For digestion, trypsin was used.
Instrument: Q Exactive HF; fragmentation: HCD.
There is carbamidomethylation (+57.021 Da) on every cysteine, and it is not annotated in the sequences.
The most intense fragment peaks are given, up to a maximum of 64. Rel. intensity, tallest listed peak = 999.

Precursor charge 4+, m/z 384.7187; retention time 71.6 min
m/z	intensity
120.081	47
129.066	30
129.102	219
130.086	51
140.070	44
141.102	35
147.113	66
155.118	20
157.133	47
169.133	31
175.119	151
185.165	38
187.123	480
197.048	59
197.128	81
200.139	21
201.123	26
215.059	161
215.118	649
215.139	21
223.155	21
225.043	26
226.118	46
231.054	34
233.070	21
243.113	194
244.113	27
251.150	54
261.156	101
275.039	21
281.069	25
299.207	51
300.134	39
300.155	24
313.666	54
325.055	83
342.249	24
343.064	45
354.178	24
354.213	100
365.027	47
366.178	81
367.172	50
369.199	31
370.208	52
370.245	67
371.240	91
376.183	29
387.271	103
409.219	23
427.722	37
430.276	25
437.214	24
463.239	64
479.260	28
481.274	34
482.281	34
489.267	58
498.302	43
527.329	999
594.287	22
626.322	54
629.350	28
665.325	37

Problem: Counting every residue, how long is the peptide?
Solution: 14 amino acid residues.

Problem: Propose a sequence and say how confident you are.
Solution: KLGAQLADLHLDNK (very high, 99%)

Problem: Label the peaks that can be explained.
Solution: y1-H2O 129.102 | y1-NH3 130.086 | b3-H2O 2+ 141.102 | y1 147.113 | y2 261.156 | b3 299.207 | y5 2+ 313.666 | a4 342.249 | y6 2+ 370.208 | b4 370.245 | y3 376.183 | y7 2+ 427.722 | y8 2+ 463.239 | b5-NH3 481.274 | y4 489.267 | b5 498.302 | y5 626.322 | b12-H2O 2+ 629.350

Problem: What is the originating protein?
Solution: Ketosamine-3-kinase (FN3KRP, Q9HA64), residues 102 to 115.

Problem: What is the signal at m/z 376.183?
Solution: m/z 376.183 is due to y3, that is, the last 3 residues (DNK), charge 1+.

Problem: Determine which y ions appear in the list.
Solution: y1, y2, y3, y4, y5, y6, y7 and y8.

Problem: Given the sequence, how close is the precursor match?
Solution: Error -0.7 ppm vs. calculated m/z 384.7190.